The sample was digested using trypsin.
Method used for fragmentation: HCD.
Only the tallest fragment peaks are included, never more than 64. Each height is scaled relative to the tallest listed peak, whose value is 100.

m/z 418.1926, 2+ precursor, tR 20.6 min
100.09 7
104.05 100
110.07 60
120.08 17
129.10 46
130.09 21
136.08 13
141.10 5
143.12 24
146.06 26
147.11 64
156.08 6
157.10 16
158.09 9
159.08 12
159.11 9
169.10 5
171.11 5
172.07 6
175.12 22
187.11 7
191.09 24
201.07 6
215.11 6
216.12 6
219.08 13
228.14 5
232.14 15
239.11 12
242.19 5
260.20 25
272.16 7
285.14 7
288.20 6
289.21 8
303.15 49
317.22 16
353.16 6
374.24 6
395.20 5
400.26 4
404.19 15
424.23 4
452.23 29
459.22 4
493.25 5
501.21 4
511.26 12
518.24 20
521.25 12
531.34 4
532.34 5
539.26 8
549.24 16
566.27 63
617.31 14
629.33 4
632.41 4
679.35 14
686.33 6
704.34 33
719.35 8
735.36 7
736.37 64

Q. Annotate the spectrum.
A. imm. M (104.05); imm. H (110.07); imm. F (120.08); a2 (191.09); b2-H2O (201.07); b2 (219.08); y2-H2O (285.14); y2 (303.15); NTH internal (353.16); y3 (404.19); VNTH internal (452.23); y4-NH3 (501.21); y4 (518.24); y5 (617.31); y6-H2O (686.33); y6 (704.34)

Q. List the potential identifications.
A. MSVNTHF (99%)

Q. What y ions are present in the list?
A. y2, y3, y4, y5 and y6.

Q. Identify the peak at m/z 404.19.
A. The ion y3 gives the peak at m/z 404.19; it corresponds to the last 3 residues (THF), charge 1+.

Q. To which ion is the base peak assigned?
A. m/z: 104.05 | Ion: imm. M | Description: the immonium ion of methionine

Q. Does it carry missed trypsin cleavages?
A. None present.